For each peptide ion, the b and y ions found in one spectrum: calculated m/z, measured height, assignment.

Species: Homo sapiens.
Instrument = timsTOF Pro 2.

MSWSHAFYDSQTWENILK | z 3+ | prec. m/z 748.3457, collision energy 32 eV
m/z 373.281 I 712 = y3
m/z 487.324 I 526 = y4
m/z 563.227 I 612 = b9(2+)
m/z 616.366 I 545 = y5
m/z 670.772 I 535 = b11(2+)
m/z 700.287 I 291 = b6
m/z 721.296 I 999 = b12(2+)
m/z 772.375 I 488 = y12(2+)
m/z 802.446 I 378 = y6
m/z 847.356 I 631 = b7
m/z 903.493 I 244 = y7
m/z 919.939 I 354 = y15(2+)
m/z 1010.419 I 985 = b8
m/z 1012.979 I 363 = y16(2+)
m/z 1125.446 I 454 = b9
m/z 1212.478 I 277 = b10

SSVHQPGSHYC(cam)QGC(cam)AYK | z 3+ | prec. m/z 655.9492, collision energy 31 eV
m/z 310.176 I 288 = y2
m/z 381.213 I 306 = y3
m/z 411.199 I 999 = b4
m/z 459.215 I 264 = b9(2+)
m/z 525.213 I 480 = y8(2+)
m/z 539.257 I 740 = b5
m/z 540.747 I 503 = b10(2+)
m/z 541.244 I 522 = y4
m/z 593.742 I 431 = y9(2+)
m/z 598.265 I 349 = y5
m/z 620.762 I 285 = b11(2+)
m/z 637.258 I 378 = y10(2+)
m/z 684.791 I 306 = b12(2+)
m/z 693.331 I 93 = b7
m/z 714.295 I 426 = y12(2+)
m/z 726.324 I 397 = y6
m/z 778.324 I 330 = y13(2+)
m/z 780.363 I 314 = b8
m/z 793.317 I 682 = b14(2+)
m/z 828.836 I 357 = b15(2+)
m/z 846.854 I 594 = y14(2+)
m/z 886.355 I 202 = y7
m/z 896.388 I 424 = y15(2+)
m/z 910.367 I 253 = b16(2+)
m/z 917.422 I 91 = b9
m/z 1049.418 I 27 = y8
m/z 1240.516 I 234 = b11
m/z 1427.583 I 64 = y12

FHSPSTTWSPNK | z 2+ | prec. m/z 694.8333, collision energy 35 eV
m/z 358.208 I 819 = y3
m/z 372.167 I 999 = b3
m/z 631.320 I 632 = y5
m/z 1017.500 I 156 = y9
m/z 1104.532 I 500 = y10

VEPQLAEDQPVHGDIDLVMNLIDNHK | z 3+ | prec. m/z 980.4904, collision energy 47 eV
m/z 398.215 I 673 = y3
m/z 626.326 I 720 = y5
m/z 739.410 I 476 = y6
m/z 758.357 I 999 = b14(2+)
m/z 814.899 I 204 = b15(2+)
m/z 853.453 I 673 = y7
m/z 965.496 I 612 = y17(2+)
m/z 978.489 I 761 = b18(2+)
m/z 984.493 I 564 = y8
m/z 1029.526 I 652 = y18(2+)
m/z 1083.562 I 550 = y9
m/z 1187.079 I 632 = y21(2+)
m/z 1196.646 I 863 = y10
m/z 1356.177 I 666 = y24(2+)

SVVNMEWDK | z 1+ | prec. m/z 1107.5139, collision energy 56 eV
m/z 400.219 I 596 = b4
m/z 448.219 I 349 = y3
m/z 531.260 I 585 = b5
m/z 660.302 I 392 = b6
m/z 708.302 I 703 = y5
m/z 822.345 I 644 = y6
m/z 921.413 I 999 = y7
m/z 961.408 I 435 = b8

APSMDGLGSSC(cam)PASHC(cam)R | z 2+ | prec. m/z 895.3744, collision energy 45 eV
m/z 335.150 I 971 = y2
m/z 472.209 I 489 = y3
m/z 502.197 I 545 = b5
m/z 559.218 I 349 = b6
m/z 672.302 I 370 = b7
m/z 727.330 I 999 = y6
m/z 887.361 I 615 = y7
m/z 974.393 I 734 = y8
m/z 1118.447 I 230 = y10

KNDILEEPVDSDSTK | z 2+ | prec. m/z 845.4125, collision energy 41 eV
m/z 335.193 I 600 = y3
m/z 358.172 I 196 = b3
m/z 471.256 I 999 = b4
m/z 537.251 I 380 = y5
m/z 652.278 I 226 = y6
m/z 713.383 I 529 = b6
m/z 848.400 I 945 = y8
m/z 939.478 I 500 = b8
m/z 977.442 I 285 = y9
m/z 1106.485 I 315 = y10
m/z 1219.569 I 387 = y11
m/z 1332.653 I 309 = y12

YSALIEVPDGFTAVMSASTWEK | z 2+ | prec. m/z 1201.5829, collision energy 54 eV
m/z 322.140 I 748 = b3
m/z 435.224 I 548 = b4
m/z 548.308 I 879 = b5
m/z 677.350 I 999 = b6
m/z 776.419 I 537 = b7
m/z 939.424 I 263 = y8
m/z 1045.520 I 405 = b10
m/z 1210.577 I 719 = y11

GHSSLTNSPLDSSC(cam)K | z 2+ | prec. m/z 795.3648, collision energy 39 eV
m/z 307.143 I 712 = y2
m/z 583.283 I 999 = b6
m/z 697.326 I 770 = b7
m/z 709.319 I 606 = y6
m/z 784.358 I 999 = b8
m/z 806.371 I 622 = y7
m/z 1007.446 I 663 = y9
m/z 1108.494 I 581 = y10
m/z 1109.522 I 737 = b11
m/z 1221.578 I 704 = y11
m/z 1308.610 I 696 = y12